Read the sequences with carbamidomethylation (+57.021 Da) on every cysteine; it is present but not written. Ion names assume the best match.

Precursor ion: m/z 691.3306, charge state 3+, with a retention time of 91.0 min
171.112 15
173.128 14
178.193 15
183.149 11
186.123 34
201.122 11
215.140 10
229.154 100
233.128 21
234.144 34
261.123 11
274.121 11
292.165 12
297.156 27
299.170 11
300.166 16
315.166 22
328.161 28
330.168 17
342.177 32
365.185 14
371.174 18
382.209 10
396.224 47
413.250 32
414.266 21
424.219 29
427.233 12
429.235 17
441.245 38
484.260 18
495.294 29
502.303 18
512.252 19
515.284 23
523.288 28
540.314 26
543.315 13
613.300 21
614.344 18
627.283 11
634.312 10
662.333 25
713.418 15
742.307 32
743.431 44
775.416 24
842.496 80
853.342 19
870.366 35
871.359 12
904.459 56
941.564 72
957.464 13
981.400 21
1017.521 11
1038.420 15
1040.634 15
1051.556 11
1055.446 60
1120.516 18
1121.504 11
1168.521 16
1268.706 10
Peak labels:
y2+	234.144
b2+	292.165
internal LGQ	299.170
y3+	365.185
internal PIC	371.174
internal LGQQ	427.233
internal PICI	484.260
b4+	502.303
y4+	512.252
internal PICIE	613.300
y5+	627.283
b5+	662.333
y6+	742.307
b6+	775.416
y7-NH3+	853.342
y7+	870.366
b7+	904.459
y8-NH3+	981.400
y9-NH3+	1038.420
y9+	1055.446
y10+	1168.521
Leading candidate: KYPICIELGQQDDFMSK
ID confidence: almost certain, 99%
PTMs: only the fixed ones | Calculated mass: 2070.9754 Da | Error: -2.6 ppm | Backbone bonds with an ion: 12 of 16 | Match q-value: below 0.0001 | Source protein: Testis-expressed protein 2 (TEX2, Q8IWB9) | Organism: Homo sapiens | Residues the ladder does not order: K1-Y2, P3-I4, G9-Q10, S16-K17
Probable second peptide in the scan: LGGNVVVSLEGKPL (2+, m/z 691.40): b2+ 171.112, y2+ 229.154, b4+ 342.177, b5+ 441.245, b6+ 540.314, y5+ 543.315, y7+ 743.431, y8+ 842.496, y9+ 941.564, y10+ 1040.634

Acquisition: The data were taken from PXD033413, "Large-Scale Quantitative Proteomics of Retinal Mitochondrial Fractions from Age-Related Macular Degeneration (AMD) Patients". The biological material was derived from Homo sapiens. Conditions of this sample: material: retinal pigment epithelium, organelle-enriched fraction; clinical group: early AMD (Minnesota Grading System stage 2). Proteolysis: trypsin. The mass spectrometer used for acquisition was Orbitrap Fusion Lumos.